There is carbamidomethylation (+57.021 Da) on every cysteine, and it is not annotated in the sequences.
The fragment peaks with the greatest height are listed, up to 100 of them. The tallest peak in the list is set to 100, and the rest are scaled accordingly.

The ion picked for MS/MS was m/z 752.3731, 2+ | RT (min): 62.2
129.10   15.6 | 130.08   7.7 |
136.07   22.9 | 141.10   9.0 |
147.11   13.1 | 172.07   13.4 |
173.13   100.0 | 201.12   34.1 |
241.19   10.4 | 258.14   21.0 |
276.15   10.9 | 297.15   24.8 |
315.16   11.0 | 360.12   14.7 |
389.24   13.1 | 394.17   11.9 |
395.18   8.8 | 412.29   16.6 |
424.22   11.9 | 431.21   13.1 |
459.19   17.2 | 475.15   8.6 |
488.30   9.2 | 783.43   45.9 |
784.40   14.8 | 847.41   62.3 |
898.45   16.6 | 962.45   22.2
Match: SLGNGIDPM[+15.9949]DVIEK
Est. probability: 99%
Other candidates: -
PTMs: oxidation on M9
Formula: C63H106N16O24S
Calculated monoisotopic mass: 1502.7287 Da
Precursor mass error: +2.0 ppm
Backbone bonds with an ion: 8 of 13
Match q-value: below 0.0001
Source protein: Valine--tRNA ligase (valS, Q97S45)
Residues: 524-537
Neutral mass: 1502.732 Da
Order not shown by the fragments: S1-L2, N4-I6, P8-D10
Ions assigned: y1-H2O = 129.10, y1-NH3 = 130.08, y1 = 147.11, GN internal = 172.07, a2 = 173.13, b2 = 201.12, b3 = 258.14, y2 = 276.15, DPM[+15.9949] internal = 360.12, y3 = 389.24, y7 2+ = 424.22, PM[+15.9949]DV internal = 459.19, DPM[+15.9949]D internal = 475.15, y4 = 488.30, y7-CH4SO = 783.43, y7 = 847.41, y8-CH4SO = 898.45, y8 = 962.45

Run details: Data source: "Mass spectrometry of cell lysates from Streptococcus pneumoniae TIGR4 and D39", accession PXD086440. Species listed for the study: Streptococcus pneumoniae TIGR4 and Streptococcus pneumoniae D39. Cell lysates of Streptococcus pneumoniae strains TIGR4, a TIGR4 prp deletion mutant and D39 were fractionated by size-exclusion chromatography to identify an unknown protease. Protein bands from SDS-PAGE of the collected fractions were excised and identified by LC-MS/MS. Conditions of this sample: strain: D39; genotype: wild type; material: cell lysate; extract: size-exclusion fractions 4-5, >10 kDa, SDS-PAGE band. Cleavage enzyme: trypsin. Run on Q Exactive HF.